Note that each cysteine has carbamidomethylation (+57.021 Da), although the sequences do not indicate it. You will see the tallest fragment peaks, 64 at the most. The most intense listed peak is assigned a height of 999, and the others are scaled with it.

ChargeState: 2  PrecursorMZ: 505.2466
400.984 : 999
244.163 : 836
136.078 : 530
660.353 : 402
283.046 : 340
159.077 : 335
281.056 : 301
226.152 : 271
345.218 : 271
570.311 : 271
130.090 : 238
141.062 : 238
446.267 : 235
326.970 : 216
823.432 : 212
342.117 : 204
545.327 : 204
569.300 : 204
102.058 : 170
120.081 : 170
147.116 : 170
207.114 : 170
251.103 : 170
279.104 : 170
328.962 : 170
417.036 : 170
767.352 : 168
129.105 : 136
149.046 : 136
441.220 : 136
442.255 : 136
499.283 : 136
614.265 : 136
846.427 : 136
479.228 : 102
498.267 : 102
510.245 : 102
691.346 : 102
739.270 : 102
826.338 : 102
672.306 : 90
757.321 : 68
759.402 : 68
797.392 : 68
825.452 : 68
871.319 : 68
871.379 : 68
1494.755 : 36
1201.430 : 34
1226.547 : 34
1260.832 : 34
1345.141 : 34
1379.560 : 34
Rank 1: GEYDVTTPK (almost certain)
Modified residues: none | Elemental formula: C44H68N10O17 | Calculated mass: 1008.4764 Da | Mass error: +2.2 ppm | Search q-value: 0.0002 | Precursor neutral mass: 1008.479 Da | Residues the ladder does not order: G1-E2
Assigned peaks: {"147.116": "y1", "244.163": "y2", "345.218": "y3", "446.267": "y4", "545.327": "y5", "660.353": "y6", "823.432": "y7", "129.105": "y1-H2O", "130.090": "y1-NH3", "159.077": "a2", "102.058": "immonium E", "136.078": "immonium Y"}

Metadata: The biological material was derived from Oryctolagus cuniculus cuniculus. Recorded for this sample: strain: paternal line R; material: spermatozoa. Protease used: trypsin. The spectra were recorded on TripleTOF 5600.